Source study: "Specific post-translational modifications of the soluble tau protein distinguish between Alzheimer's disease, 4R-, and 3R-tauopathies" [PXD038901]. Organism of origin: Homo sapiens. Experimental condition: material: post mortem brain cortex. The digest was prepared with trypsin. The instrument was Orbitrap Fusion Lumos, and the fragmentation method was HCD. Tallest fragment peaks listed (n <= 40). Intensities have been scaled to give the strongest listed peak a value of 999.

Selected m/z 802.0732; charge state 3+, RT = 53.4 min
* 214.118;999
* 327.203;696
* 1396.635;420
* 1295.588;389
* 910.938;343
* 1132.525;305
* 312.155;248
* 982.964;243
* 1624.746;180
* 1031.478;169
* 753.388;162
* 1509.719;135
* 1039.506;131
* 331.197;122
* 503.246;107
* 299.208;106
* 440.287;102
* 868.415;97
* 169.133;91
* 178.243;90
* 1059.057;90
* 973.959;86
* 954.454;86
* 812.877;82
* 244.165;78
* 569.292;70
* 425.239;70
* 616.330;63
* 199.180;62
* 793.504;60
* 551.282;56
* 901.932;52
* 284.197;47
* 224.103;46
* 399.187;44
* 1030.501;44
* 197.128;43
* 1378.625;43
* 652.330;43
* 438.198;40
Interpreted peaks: y2 = 244.17, y3 = 331.20, y5 = 503.25, y6 = 616.33, y7 = 753.39, y8 = 868.42, y9 = 1031.48, y10 = 1132.53, y11 = 1295.59, y12 = 1396.64, y13 = 1509.72, y14 = 1624.75, y14²⁺ = 812.88, y16²⁺ = 910.94, y17²⁺ = 954.45, y18²⁺ = 982.96, y19²⁺ = 1039.51, b2 = 214.12, b3 = 327.20, b4 = 440.29, y12-H2O = 1378.63, y16-H2O²⁺ = 901.93, y18-H2O²⁺ = 973.96, y19-H2O²⁺ = 1030.50, a3 = 299.21, PV-CO internal = 169.13, PV internal = 197.13, LIG internal = 284.20, PVD internal = 312.16, SPVD internal = 399.19, PVDL internal = 425.24
Rank 1: (carb)-VALIGSPVDLTYTYDHLGDSPK (probable, 90%)
Modifications: carbamylation on the N-terminus
Theoretical neutral mass: 2403.1958 Da
Mass error: +0.8 ppm
Explained intensity: 91%
Backbone bonds with an ion: 17 of 21
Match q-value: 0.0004
Source protein: NADH-ubiquinone oxidoreductase 75 kDa subunit, mitochondrial (NDUFS1, P28331)
Organism: Homo sapiens